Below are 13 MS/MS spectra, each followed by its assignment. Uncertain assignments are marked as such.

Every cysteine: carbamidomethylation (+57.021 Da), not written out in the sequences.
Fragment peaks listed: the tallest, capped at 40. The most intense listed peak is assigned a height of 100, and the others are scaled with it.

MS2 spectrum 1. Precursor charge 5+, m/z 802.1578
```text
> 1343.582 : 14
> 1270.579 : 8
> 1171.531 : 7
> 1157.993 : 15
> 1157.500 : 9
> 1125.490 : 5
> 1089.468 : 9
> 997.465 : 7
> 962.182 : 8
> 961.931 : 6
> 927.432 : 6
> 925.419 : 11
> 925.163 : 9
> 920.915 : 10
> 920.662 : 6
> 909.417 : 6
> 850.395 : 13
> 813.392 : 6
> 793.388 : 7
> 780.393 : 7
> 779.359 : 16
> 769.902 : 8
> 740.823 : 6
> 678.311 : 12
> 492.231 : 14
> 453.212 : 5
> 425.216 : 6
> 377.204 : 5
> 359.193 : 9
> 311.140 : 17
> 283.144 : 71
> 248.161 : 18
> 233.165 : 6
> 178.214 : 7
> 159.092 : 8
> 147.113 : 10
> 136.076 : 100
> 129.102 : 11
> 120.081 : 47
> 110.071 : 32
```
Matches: none found

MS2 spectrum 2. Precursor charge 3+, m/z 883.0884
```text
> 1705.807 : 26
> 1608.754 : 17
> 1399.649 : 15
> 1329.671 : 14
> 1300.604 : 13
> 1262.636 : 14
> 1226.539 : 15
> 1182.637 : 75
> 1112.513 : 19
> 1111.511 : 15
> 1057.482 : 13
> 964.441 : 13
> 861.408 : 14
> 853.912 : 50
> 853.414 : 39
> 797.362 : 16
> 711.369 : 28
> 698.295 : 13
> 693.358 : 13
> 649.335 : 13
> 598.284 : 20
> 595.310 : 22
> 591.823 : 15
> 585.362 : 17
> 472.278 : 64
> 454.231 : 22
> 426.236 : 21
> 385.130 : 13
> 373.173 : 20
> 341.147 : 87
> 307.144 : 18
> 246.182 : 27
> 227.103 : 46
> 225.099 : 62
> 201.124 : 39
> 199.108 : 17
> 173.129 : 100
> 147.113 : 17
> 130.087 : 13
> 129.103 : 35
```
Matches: no confident match

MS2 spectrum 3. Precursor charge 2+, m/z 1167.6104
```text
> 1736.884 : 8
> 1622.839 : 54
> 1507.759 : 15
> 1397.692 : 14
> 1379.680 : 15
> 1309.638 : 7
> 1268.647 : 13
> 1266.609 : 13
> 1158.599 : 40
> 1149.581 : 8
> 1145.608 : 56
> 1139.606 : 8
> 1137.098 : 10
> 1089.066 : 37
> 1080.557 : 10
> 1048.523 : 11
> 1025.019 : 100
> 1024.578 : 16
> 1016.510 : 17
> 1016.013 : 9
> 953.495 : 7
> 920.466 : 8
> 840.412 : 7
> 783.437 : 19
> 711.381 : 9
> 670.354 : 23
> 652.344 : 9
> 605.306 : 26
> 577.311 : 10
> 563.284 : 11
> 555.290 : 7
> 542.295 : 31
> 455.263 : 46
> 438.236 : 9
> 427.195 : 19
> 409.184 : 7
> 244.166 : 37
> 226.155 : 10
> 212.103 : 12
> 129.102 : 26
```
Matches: no confident match

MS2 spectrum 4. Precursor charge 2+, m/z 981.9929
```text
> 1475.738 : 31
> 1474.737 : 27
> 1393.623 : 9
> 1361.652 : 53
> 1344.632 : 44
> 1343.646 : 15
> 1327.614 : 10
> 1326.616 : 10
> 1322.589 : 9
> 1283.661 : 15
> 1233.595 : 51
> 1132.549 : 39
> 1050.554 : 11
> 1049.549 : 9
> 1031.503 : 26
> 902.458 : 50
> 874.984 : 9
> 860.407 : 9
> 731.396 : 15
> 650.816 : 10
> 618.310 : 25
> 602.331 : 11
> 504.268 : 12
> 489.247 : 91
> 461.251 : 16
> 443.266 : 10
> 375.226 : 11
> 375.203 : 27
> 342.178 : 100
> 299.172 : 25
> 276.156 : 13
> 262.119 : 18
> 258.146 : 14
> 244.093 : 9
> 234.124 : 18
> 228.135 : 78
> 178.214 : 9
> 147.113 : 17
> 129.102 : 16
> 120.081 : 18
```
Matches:
  [Acetyl]-AIN[Deamidated]FIQTTEGNLNEVEK | high, 90%
Matched intensity: 68%
Peaks accounted for:
120.081: F immonium
129.102: y1-H2O
147.113: y1
228.135: NL internal
244.093: NE internal
258.146: y2-H2O
276.156: y2
342.178: NLN internal
375.226: y3
504.268: y4
618.310: y5
731.396: y6
860.407: y15-NH3 2+
902.458: y8
1031.503: y9
1132.549: y10
1233.595: y11
1343.646: y12-H2O
1344.632: y12-NH3
1361.652: y12
1474.737: y13
1475.738: y13 isotope

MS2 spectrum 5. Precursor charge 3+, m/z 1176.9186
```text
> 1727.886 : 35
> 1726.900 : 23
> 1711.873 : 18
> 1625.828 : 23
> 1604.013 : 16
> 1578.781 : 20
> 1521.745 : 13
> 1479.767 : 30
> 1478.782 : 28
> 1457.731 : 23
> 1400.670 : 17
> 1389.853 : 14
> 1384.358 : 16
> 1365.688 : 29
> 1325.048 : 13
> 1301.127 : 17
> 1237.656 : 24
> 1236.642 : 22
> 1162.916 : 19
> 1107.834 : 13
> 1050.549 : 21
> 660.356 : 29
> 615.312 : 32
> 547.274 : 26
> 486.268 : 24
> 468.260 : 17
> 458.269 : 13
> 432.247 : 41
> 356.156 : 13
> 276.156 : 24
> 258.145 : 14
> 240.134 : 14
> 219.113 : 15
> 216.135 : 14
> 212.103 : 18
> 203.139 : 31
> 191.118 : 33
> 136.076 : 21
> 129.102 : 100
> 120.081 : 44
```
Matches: none found

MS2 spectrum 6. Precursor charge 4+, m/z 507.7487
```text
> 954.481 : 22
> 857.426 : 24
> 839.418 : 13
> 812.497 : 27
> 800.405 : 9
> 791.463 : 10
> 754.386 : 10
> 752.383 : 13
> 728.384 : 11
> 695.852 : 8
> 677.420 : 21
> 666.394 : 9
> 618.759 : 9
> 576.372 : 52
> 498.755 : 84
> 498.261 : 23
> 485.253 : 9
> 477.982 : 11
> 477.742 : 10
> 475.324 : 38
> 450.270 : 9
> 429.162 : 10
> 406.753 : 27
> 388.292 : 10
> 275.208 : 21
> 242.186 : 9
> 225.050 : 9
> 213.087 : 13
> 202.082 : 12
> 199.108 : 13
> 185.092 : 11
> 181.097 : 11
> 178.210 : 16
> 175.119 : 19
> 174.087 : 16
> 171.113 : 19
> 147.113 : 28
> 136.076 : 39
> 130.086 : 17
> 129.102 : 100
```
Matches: no peptide assigned

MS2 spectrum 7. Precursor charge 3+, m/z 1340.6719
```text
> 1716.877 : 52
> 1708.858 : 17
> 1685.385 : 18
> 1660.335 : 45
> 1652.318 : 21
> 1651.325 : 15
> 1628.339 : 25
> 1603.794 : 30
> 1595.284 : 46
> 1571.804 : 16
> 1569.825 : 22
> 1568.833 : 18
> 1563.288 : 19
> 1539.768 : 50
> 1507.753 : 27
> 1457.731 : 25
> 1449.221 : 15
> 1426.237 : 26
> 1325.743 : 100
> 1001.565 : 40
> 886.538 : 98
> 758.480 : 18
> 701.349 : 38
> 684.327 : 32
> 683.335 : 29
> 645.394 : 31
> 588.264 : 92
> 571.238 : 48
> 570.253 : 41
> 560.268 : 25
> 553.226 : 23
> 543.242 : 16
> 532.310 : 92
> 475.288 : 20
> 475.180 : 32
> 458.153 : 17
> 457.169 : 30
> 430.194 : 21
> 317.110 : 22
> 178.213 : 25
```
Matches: none found

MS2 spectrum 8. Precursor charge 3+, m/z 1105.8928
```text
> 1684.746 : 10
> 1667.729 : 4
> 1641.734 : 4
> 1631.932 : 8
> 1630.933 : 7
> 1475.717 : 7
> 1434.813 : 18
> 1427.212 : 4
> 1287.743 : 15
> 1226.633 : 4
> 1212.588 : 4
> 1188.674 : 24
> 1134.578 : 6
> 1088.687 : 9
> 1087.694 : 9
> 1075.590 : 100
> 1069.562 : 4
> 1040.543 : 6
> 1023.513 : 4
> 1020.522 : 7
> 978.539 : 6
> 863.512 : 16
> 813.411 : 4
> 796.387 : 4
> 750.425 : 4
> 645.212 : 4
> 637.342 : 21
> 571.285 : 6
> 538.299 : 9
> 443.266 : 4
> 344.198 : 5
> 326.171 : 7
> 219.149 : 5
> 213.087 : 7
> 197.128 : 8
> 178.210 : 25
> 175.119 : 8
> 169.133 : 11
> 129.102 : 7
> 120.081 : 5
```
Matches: unassigned

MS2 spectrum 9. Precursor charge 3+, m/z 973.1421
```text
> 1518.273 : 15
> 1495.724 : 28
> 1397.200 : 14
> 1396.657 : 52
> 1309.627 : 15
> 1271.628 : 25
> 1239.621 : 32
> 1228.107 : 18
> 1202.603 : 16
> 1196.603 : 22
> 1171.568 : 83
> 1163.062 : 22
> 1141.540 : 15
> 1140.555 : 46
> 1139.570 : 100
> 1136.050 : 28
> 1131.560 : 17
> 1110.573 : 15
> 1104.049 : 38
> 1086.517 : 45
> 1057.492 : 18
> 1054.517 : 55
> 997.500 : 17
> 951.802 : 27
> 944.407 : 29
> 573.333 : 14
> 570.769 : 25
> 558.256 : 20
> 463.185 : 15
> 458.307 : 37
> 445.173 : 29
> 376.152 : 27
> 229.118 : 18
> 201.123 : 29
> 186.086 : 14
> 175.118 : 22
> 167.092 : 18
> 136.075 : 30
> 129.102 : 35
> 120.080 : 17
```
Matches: not identified

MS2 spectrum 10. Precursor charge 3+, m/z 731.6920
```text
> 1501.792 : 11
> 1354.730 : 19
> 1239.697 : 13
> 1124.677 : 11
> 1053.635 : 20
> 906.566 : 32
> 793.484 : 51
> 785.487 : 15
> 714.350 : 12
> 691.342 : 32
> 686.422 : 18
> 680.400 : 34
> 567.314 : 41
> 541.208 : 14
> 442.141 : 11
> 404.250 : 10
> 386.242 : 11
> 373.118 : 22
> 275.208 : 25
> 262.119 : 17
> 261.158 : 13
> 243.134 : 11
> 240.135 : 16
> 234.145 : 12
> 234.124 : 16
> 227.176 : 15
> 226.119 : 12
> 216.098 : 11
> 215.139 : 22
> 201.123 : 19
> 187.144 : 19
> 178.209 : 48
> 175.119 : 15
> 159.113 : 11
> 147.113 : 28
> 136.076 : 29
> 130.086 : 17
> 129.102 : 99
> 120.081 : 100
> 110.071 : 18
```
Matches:
  ENM[Oxidation]SVNFDDAFILIYEKK with an M+1 precursor | high, 90%
Matched intensity: 68%
Peaks accounted for:
120.081: F immonium
129.102: y1-H2O
130.086: y1-NH3
136.076: Y immonium
147.113: y1
216.098: a2
227.176: IL internal
234.124: NF-CO internal
261.158: FI internal
262.119: NF internal
275.208: y2
373.118: b3-H2O
386.242: y3-H2O
404.250: y3
567.314: y4
680.400: y5
793.484: y6
906.566: y7
1053.635: y8
1124.677: y9
1239.697: y10
1354.730: y11
1501.792: y12

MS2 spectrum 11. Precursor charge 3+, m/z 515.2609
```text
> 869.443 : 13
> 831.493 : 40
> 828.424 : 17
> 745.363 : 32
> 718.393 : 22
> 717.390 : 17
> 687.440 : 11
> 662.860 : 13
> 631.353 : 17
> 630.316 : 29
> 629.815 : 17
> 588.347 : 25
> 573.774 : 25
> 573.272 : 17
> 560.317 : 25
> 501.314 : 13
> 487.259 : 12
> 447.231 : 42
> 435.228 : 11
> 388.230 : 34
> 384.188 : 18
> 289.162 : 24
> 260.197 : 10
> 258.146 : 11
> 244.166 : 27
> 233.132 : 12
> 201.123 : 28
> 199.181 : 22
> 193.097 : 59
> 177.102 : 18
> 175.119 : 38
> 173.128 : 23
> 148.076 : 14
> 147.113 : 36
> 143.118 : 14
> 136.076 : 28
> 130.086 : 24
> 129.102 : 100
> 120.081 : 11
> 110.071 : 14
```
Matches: no reliable match

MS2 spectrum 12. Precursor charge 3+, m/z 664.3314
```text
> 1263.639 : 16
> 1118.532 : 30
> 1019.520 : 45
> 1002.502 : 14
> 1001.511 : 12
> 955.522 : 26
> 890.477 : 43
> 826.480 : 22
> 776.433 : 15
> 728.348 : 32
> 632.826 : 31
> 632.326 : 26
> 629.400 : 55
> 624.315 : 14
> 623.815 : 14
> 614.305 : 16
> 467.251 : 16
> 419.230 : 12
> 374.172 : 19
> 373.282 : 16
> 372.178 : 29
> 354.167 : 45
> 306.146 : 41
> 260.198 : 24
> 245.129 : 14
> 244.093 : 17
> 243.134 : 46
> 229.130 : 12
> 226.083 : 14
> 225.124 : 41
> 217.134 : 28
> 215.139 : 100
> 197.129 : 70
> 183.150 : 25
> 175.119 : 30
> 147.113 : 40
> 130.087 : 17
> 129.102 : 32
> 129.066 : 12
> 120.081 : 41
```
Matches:
  EIELENPFENM[Oxidation]GAQLLK | very high, 99%
Matched intensity: 81%
Peaks accounted for:
120.081: F immonium
129.066: GA internal
129.102: y1-H2O
130.087: y1-NH3
147.113: y1
215.139: a2
217.134: PF-CO internal
225.124: b2-H2O
226.083: EN-H2O internal
243.134: b2
244.093: EN internal
245.129: PF internal
260.198: y2
354.167: b3-H2O
372.178: b3
373.282: y3
374.172: PFE internal
467.251: b4-H2O
614.305: b5
623.815: y11-NH3 2+
624.315: y11-NH3 2+ isotope
629.400: y6
632.326: y11 2+
632.826: y11 2+ isotope
728.348: b6
776.433: y7
826.480: y8-CH4SO
890.477: y8
955.522: y9-CH4SO
1001.511: y9-H2O
1002.502: y9-NH3
1019.520: y9
1263.639: y11

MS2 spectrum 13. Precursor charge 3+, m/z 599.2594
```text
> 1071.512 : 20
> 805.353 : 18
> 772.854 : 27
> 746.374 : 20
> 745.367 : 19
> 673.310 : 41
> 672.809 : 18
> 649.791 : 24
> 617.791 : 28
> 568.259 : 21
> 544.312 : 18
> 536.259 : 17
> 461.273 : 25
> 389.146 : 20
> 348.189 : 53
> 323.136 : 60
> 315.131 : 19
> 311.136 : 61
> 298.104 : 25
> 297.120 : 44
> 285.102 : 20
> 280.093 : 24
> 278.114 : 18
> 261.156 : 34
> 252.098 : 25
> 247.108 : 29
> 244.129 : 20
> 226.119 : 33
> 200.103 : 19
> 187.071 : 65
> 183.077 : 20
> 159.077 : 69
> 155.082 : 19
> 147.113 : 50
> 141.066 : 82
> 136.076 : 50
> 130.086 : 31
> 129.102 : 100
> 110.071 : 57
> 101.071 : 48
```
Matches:
  ADQAQYN[Deamidated]QMHM[Oxidation]LSNK | moderate, 65%
  ADQAQYNQ[Deamidated]MHM[Oxidation]LSNK | very low, 5%
  ADQAQ[Deamidated]YNQMHM[Oxidation]LSNK | very low, 5%
Peaks accounted for, assuming the first:
101.071: Q immonium
110.071: H immonium
129.102: y1-H2O
130.086: y1-NH3
136.076: Y immonium
147.113: y1
159.077: a2
187.071: b2
200.103: QA internal
244.129: y2-NH3
261.156: y2
285.102: HM[Oxidation] internal
297.120: b3-H2O
298.104: b3-NH3
315.131: b3
348.189: y3
461.273: y4
544.312: y5-CH4SO
745.367: y6
805.353: y13 2+

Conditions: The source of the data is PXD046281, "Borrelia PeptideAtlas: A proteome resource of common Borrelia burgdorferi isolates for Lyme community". The analysed material came from Borreliella burgdorferi.